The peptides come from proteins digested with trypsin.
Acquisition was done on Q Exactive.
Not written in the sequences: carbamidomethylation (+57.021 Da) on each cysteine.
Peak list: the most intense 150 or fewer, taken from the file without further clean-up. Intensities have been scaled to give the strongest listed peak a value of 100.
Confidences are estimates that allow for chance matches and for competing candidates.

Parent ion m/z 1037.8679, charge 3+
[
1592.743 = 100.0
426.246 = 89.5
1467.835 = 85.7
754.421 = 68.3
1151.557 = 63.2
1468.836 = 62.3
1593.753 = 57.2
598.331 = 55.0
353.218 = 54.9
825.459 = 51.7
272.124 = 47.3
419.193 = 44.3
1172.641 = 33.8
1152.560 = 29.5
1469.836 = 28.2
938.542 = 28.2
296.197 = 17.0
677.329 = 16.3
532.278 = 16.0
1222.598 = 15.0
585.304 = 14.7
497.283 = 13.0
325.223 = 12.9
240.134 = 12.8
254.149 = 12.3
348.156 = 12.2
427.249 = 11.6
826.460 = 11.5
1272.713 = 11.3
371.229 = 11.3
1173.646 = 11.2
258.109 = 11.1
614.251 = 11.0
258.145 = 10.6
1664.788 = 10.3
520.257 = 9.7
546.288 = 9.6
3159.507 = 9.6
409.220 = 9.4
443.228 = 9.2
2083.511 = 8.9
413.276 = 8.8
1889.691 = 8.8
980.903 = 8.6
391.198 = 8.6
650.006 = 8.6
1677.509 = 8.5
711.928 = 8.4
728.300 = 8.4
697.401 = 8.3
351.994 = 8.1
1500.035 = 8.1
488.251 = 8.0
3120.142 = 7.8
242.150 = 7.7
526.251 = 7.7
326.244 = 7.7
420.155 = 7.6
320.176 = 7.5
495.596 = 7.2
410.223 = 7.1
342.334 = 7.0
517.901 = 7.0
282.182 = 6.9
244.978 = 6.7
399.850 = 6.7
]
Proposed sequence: AAEFLQENNQGENAKPVVSFIAGVTAPPGR
ID confidence: 0.90
Next best: none
Mods: none
Formula: C137H215N39O44
Theoretical neutral mass: 3110.5785 Da
Precursor mass error: +1.1 ppm
Explained intensity: 56%
Observed mass: 3110.582 Da
Ions assigned: 240.134 = internal-GVT-H2O | 242.150 = internal-LQ | 258.109 = internal-QE | 258.145 = internal-GVT | 272.124 = b3 | 296.197 = internal-PVV | 325.223 = internal-KPV | 348.156 = internal-AEF | 391.198 = a4 | 409.220 = y4-NH3 | 419.193 = b4 | 426.246 = y4 | 427.249 = y4 isotope | 443.228 = internal-ENAK | 497.283 = y5 | 532.278 = b5 | 598.331 = y6 | 697.401 = y7 | 754.421 = y8 | 825.459 = y9 | 826.460 = y9 isotope | 938.542 = y10 | 1172.641 = y12 | 1173.646 = y12 isotope | 1467.835 = y15 | 1468.836 = y15 isotope | 1469.836 = y15 2nd isotope
Another precursor seems to contribute: VIISAPSADAPMFVMGVNEK, charge 2, m/z 1038.53; its peaks: 326.244 = b3 | 413.276 = b4 | 546.288 = y5 | 677.329 = y6 | 1151.557 = y10 | 1222.598 = y11 | 1592.743 = y15